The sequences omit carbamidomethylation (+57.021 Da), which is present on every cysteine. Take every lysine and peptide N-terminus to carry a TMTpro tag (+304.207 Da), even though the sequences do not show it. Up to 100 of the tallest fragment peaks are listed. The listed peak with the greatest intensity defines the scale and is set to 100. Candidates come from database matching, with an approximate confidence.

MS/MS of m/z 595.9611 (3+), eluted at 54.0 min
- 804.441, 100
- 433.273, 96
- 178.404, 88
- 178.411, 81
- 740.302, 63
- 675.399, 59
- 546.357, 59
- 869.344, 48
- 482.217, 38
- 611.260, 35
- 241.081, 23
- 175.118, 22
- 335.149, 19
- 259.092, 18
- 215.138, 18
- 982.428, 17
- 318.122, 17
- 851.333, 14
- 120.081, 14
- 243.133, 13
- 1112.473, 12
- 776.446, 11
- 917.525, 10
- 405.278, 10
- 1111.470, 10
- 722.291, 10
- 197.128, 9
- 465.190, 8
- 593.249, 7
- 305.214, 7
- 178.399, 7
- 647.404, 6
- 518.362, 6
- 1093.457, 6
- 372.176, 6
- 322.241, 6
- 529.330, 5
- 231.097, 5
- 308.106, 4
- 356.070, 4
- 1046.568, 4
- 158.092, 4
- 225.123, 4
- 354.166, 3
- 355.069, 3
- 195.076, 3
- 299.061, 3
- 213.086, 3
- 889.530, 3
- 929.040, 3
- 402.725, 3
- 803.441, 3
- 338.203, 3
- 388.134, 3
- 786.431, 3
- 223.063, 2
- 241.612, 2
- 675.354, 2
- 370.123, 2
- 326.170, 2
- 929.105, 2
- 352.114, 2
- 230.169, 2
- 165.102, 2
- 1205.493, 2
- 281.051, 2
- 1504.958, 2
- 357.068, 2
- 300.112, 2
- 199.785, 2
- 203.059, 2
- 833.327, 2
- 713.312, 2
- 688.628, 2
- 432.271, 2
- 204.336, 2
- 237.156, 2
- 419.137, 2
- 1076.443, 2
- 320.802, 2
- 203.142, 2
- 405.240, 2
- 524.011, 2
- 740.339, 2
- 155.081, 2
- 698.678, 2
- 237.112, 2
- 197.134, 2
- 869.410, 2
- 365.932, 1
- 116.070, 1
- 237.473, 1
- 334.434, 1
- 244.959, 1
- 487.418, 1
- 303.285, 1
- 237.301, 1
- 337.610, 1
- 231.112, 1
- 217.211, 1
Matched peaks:
175.118 y_1
335.149 y_2
482.217 y_3
241.612 y_3^2
611.260 y_4
740.302 y_5
869.344 y_6
982.428 y_7
1111.470 y_8
433.273 b_1
546.357 b_2
675.399 b_3
804.441 b_4
917.525 b_5
1046.568 b_6
158.092 y_1-NH3
318.122 y_2-NH3
465.190 y_3-NH3
593.249 y_4-H2O
722.291 y_5-H2O
851.333 y_6-H2O
1093.457 y_8-H2O
529.330 b_2-NH3
786.431 b_4-H2O
405.278 a_1
518.362 a_2
647.404 a_3
776.446 a_4
889.530 a_5
215.138 int. LE-CO
225.123 int. LE-H2O
231.097 int. EE-CO
241.081 int. EE-H2O
243.133 int. LE
259.092 int. EE
308.106 int. FC
354.166 int. LEE-H2O
370.123 int. EEE-H2O
372.176 int. LEE
388.134 int. EEE
120.081 immonium F
305.214 cleaved tag
1112.473 y_8 isotope
Proposed sequence: QLEELEEEFCR 99%
Modifications: only the fixed ones; Formula: C70[13C]7H121N17[15N]2O27S; Theoretical neutral mass: 1784.8576 Da; Precursor error: +2.2 ppm; Explained intensity: 74%; Bond coverage: 10 of 10; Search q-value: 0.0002; From protein: Rho guanine nucleotide exchange factor 1 (ARHGEF1, Q92888); Location: 883-893; Neutral mass: 1784.861 Da; Stretches of unproven order: none

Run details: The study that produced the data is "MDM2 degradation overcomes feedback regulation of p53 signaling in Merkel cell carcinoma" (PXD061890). Source organism: Homo sapiens. Protease for the digest: trypsin. Instrument used: Orbitrap Fusion Lumos. Fragmentation used: HCD.